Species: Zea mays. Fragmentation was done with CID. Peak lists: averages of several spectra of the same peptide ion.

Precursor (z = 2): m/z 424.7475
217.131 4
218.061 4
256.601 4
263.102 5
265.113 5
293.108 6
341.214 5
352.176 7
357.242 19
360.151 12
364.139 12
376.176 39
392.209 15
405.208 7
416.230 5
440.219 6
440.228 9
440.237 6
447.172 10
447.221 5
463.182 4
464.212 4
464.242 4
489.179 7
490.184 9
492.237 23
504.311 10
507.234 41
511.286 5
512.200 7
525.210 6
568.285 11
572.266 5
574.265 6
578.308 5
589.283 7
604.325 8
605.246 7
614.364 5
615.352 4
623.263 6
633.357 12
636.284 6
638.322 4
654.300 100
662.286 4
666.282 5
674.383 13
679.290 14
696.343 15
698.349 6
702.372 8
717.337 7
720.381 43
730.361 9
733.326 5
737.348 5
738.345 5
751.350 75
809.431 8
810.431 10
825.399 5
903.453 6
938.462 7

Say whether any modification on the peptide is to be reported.
No, none to report.

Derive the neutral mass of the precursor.
The expression (m/z − 1.00728) × 2 evaluates to 847.480 Da.

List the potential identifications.
KSEFPIK - 99%

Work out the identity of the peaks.
* 352.176 = y6-NH3++
* 357.242 = y3
* 416.230 = precursor-NH3++
* 464.242 = a4
* 492.237 = b4
* 504.311 = y4
* 572.266 = b5-NH3
* 589.283 = b5
* 633.357 = y5
* 674.383 = a6
* 702.372 = b6
* 720.381 = y6

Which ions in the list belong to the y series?
y3, y4, y5 and y6.

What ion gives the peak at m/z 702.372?
For m/z 702.372, the assignment is b6: the first 6 residues (KSEFPI), charge 1+.